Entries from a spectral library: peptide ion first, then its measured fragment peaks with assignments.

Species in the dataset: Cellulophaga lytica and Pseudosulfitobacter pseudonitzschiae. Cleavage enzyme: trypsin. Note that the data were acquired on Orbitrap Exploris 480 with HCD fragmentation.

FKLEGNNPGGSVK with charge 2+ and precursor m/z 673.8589
119.064 / 3;
120.081 / 8 "F immonium";
129.102 / 100 "y1-H2O";
130.086 / 5 "y1-NH3";
147.113 / 11 "y1";
199.180 / 6;
227.176 / 4;
231.150 / 4;
232.141 / 5;
244.130 / 3 "int. GSV";
244.164 / 3;
246.181 / 4 "y2";
254.149 / 3;
259.144 / 5 "b2-NH3";
270.182 / 8;
276.171 / 28 "b2";
371.244 / 7 "b3-H2O";
389.254 / 15 "b3";
399.225 / 7;
496.774 / 14;
518.297 / 6 "b4";
544.310 / 25 "y6";
552.276 / 3;
591.812 / 3 "y12-NH3^2";
594.811 / 4;
597.649 / 3;
597.984 / 5;
600.323 / 22 "y12^2";
616.323 / 4;
635.681 / 5;
641.315 / 2;
656.326 / 5;
658.354 / 8 "y7";
664.844 / 11;
665.341 / 15 "parent-NH3^2";
690.353 / 7;
723.888 / 4;
724.391 / 8;
772.388 / 4 "y8";
786.382 / 2 "b7-NH3";
787.941 / 2;
788.439 / 4;
803.409 / 6 "b7";
818.447 / 3;
819.457 / 3;
829.418 / 32 "y9";
887.474 / 3;
895.981 / 4;
896.471 / 11;
904.427 / 3;
931.507 / 3;
940.451 / 5 "b9-NH3";
958.459 / 41 "y10";
960.507 / 3;
1035.526 / 3;
1053.529 / 3 "y11-H2O";
1054.518 / 4 "y11-NH3";
1071.244 / 3;
1071.543 / 81 "y11";
1075.549 / 7;
1086.551 / 2;
1101.542 / 4 "b11";
1103.551 / 3;
1200.593 / 6 "b12"
Chance of being right: 99%

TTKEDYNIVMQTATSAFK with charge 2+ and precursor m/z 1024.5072
113.838 / 6;
120.081 / 7 "F immonium";
129.102 / 98 "y1-H2O";
130.086 / 9 "y1-NH3";
147.112 / 13 "y1";
175.108 / 6 "a2";
203.103 / 7 "b2";
230.150 / 12 "int. TK";
294.182 / 30 "y2";
313.187 / 8 "b3-H2O";
331.198 / 10 "b3";
365.220 / 13 "y3";
373.173 / 8 "int. KED";
442.230 / 14 "b4-H2O";
452.250 / 27 "y4";
460.239 / 36 "b4";
536.237 / 9 "int. KEDY";
553.299 / 27 "y5";
575.266 / 40 "b5";
624.335 / 25 "y6";
633.252 / 7;
710.332 / 7 "a6";
720.320 / 9 "b6-H2O";
725.382 / 40 "y7";
726.394 / 12;
738.328 / 27 "b6";
763.363 / 15;
817.353 / 7;
835.365 / 9;
836.417 / 16 "y8-NH3";
852.374 / 18 "b7";
853.441 / 35 "y8";
862.430 / 7;
920.440 / 6;
923.458 / 40 "y16^2";
925.483 / 7;
937.458 / 14 "a8";
947.442 / 7 "b8-H2O";
948.446 / 12;
949.434 / 6;
965.460 / 35 "b8";
973.983 / 7 "y17^2";
984.484 / 90 "y9";
993.514 / 8;
994.505 / 8;
1006.995 / 9;
1015.503 / 19 "parent-H2O^2";
1016.004 / 41 "parent-NH3^2";
1016.489 / 29;
1047.508 / 9 "b9-NH3";
1064.528 / 21 "b9";
1083.551 / 100 "y10";
1178.568 / 6;
1195.573 / 9 "b10";
1196.624 / 41 "y11";
1310.674 / 43 "y12";
1323.632 / 6 "b11";
1324.619 / 6;
1473.733 / 20 "y13";
1474.755 / 17;
1588.772 / 25 "y14";
1717.818 / 17 "y15";
1718.785 / 20;
1719.839 / 9
Chance of being right: 99%

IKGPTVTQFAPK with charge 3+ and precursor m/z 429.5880
101.071 / 14 "Q immonium";
104.053 / 34;
120.081 / 31 "F immonium";
129.102 / 65 "y1-H2O";
130.087 / 9 "y1-NH3";
136.076 / 21;
147.113 / 27 "y1";
149.045 / 12;
155.082 / 7;
157.134 / 7;
159.077 / 14;
159.093 / 11;
167.057 / 8;
174.160 / 6;
175.119 / 12;
187.072 / 20;
187.145 / 7;
188.071 / 6;
197.129 / 12;
201.124 / 8;
214.635 / 8;
215.140 / 11;
217.138 / 10;
226.155 / 13 "y2-H2O";
230.114 / 14;
242.188 / 8 "b2";
244.166 / 70 "y2";
251.103 / 32;
260.198 / 6;
273.090 / 13;
284.695 / 9;
286.667 / 11;
307.152 / 6;
315.203 / 21 "y3";
317.217 / 8;
318.112 / 33;
337.187 / 7 "y6-H2O^2";
341.019 / 20;
359.028 / 100;
366.215 / 8;
377.182 / 9 "int. TQF";
389.248 / 9;
394.208 / 9;
400.232 / 9;
412.221 / 21;
417.248 / 15;
462.272 / 38 "y4";
479.295 / 13 "b5-H2O";
483.294 / 6;
488.322 / 7;
497.311 / 15 "b5";
511.287 / 9;
541.348 / 26;
572.323 / 13;
573.301 / 24 "y5-NH3";
580.309 / 42;
587.339 / 8 "y11^2";
590.330 / 28 "y5";
596.388 / 16;
617.361 / 11;
672.385 / 22;
674.376 / 9;
691.378 / 52 "y6";
745.434 / 6
Chance of being right: 99%